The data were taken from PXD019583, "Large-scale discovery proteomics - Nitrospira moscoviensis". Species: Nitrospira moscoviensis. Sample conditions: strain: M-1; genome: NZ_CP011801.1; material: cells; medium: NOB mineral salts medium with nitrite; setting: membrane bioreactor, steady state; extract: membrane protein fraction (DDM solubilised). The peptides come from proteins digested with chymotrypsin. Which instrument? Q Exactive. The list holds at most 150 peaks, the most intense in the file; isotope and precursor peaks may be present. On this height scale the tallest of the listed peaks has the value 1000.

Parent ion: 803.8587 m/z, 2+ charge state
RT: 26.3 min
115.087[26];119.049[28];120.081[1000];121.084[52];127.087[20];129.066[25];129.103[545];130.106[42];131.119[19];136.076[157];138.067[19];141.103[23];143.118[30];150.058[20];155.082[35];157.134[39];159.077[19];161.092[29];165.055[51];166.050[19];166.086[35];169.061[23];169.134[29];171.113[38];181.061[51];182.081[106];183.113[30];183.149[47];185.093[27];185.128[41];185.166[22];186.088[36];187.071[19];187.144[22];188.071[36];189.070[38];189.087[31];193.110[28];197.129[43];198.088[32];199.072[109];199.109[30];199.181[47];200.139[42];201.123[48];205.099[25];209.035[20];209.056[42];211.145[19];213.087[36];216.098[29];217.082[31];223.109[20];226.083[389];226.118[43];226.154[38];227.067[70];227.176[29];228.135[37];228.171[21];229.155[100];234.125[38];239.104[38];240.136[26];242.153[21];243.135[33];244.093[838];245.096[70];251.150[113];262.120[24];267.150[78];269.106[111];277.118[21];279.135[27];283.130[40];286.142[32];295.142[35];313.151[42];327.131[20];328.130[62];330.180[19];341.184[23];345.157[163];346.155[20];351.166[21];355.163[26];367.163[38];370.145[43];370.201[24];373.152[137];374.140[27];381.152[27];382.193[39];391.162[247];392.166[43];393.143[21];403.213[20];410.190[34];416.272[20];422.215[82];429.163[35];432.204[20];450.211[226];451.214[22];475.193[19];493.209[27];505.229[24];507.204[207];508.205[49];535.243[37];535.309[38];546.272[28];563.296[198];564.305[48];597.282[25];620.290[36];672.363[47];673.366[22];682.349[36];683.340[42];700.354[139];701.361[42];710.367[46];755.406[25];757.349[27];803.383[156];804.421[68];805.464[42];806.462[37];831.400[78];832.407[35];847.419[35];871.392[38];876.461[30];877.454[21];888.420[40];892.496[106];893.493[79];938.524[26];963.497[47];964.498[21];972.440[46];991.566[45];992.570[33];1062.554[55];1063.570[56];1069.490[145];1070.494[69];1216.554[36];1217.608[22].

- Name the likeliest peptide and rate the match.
  ENFFPTNHIHMGY
Match confidence: confident
Competing matches: -

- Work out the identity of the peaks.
    120.081 immonium F
  121.084 immonium F 13C
  136.076 immonium Y
  171.113 internal PT-CO
  182.081 y1
  189.070 internal MG
  199.109 internal PT
  216.098 a2
  226.083 b2-H2O
  227.067 b2-NH3
  234.125 internal NF-CO
  239.104 y2
  244.093 b2
  245.096 b2 13C
  251.150 internal HI
  262.120 internal NF
  269.106 internal HM
  295.142 internal PTN-H2O
  313.151 internal PTN
  370.145 y3
  373.152 b3-H2O
  374.140 b3-NH3
  382.193 internal IHM
  391.162 b3
  392.166 b3 13C
  450.211 internal PTNH
  451.214 internal PTNH 13C
  507.204 y4
  508.205 y4 13C
  535.243 y9++
  563.296 internal PTNHI
  620.290 y5
  700.354 internal PTNHIH
  701.361 internal PTNHIH 13C
  757.349 y6
  871.392 y7
  972.440 y8
  1069.490 y9
  1070.494 y9 13C
  1216.554 y10